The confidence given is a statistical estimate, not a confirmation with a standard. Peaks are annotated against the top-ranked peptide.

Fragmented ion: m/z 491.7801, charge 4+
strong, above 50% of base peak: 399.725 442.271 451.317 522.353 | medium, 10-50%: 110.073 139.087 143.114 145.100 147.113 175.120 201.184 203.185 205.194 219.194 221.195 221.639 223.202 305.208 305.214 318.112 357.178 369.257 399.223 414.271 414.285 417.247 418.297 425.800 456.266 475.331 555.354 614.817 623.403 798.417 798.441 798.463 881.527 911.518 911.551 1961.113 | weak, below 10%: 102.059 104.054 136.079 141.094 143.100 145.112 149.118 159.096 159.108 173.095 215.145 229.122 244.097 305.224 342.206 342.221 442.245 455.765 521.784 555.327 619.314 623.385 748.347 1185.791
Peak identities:
451.317: y1 +K(itraq8)
522.353: y2 +A
623.403: y3 +T
442.271: b1 +(itraq8)-H
221.639: b1^2
555.354: b2 +L
342.206: b3^2 +Q
798.441: b4 +D
399.725: b4^2
911.518: b5 +L
456.266: b5^2
521.784: b6^2 +M
614.817: b8^2 +EG
414.271: a1
318.112: internal-MEG
357.178: internal-LQD
104.054: imm M
110.073: imm H
305.214: intact tag
Best match: (itraq8)-HLQDLMEGLTAK(itraq8) (confident, 99%)
Monoisotopic mass: 1963.1022 Da | Bonds covered: 10 of 11 | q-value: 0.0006 | Taxon: Felis catus | Neutral mass: 1963.091 Da | Order not shown by the fragments: E7-G8

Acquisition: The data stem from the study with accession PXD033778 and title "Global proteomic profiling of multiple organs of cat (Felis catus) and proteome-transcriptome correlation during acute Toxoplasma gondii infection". The sample originates from Felis catus. Sample details: time: 7 days post-infection. The digestion used trypsin. The instrument was TripleTOF 5600.